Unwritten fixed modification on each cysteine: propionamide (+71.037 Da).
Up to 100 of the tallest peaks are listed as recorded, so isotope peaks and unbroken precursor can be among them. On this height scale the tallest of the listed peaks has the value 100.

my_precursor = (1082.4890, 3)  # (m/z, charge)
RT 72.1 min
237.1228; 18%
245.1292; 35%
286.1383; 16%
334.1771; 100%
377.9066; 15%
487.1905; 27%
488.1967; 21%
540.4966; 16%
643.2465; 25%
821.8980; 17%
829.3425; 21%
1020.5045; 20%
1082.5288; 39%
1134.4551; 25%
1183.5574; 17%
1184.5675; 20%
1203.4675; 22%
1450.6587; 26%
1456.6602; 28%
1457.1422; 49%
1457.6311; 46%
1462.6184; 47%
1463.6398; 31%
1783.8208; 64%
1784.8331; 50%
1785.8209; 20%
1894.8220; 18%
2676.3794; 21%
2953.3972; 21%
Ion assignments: 237.1228: y2 +FA | 334.1771: y3 +P | 1020.5045: y9 | 1183.5574: y10 +Y | 1783.8208: y16 | 487.1905: b4 | 829.3425: b8 | 1134.4551: b11 +SM(ox)A | 1462.6184: b14 +SLQ | 1456.6602: b27(2+) | 643.2465: b6-H2O | 1203.4675: b12-H2O | 245.1292: int(PF) | 286.1383: int(PTS) | 488.1967: int(PTSSD) | 1184.5675: y10 iso1 | 1784.8331: y16 iso1
Assignment: DSFHSSPASM(ox)ASLQPTSSDIYRDPFGNPFA [good]
Modified residues: oxidation on M10
Elemental formula: C142H205N37O49S
Explained intensity: 64%
Backbone bonds with an ion: 8 of 29
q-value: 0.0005
From protein: DAB adaptor protein 2 (DAB2, F1N371)
Taxon: Bos taurus
Measured neutral mass: 3244.445 Da
Residues the ladder does not order: D1-H4, S5-A8, S9-A11, S12-Q14, P15-I20, R22-N27, F29-A30

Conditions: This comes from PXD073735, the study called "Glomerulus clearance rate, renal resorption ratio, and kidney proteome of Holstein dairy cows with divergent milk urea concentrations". The sample was obtained from Bos taurus. Sample conditions: strain: German Holstein; material: kidney cortex and medulla; medium: total mixed ration, 15% crude protein. Peptides were generated by digestion with trypsin. Spectrometer: Q Exactive HF.